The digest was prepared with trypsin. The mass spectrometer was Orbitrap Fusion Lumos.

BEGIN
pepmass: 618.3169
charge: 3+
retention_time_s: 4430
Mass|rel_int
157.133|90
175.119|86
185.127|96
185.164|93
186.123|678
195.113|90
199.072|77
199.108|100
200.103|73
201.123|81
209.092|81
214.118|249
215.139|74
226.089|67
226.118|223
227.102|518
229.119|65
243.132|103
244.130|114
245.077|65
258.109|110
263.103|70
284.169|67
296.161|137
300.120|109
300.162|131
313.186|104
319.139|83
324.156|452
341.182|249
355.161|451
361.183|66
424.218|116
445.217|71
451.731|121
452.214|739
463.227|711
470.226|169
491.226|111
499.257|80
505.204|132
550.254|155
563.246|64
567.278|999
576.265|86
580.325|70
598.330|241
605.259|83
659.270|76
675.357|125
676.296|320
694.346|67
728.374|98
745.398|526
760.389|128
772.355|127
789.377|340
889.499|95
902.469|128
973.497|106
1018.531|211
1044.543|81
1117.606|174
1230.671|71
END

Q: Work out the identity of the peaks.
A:
- 244.130: y2
- 470.226: y4
- 567.278: y5
- 214.118: b2
- 361.183: b3
- 605.259: b5
- 676.296: b6
- 789.377: b7
- 902.469: b8
- 973.497: b9
- 1044.543: b10
- 226.118: y2-H2O
- 227.102: y2-NH3
- 355.161: y3-H2O
- 452.214: y4-H2O
- 550.254: y5-NH3
- 1230.671: y12-H2O
- 659.270: b6-NH3
- 772.355: b7-NH3
- 186.123: a2
- 157.133: int AI-CO
- 185.127: int AI
- 195.113: int PP
- 245.077: int DE
- 258.109: int EQ
- 263.103: int FD
- 324.156: int EPP

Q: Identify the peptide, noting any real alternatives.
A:
1) NVFDEAILAALEPPEQP, very strong, 99%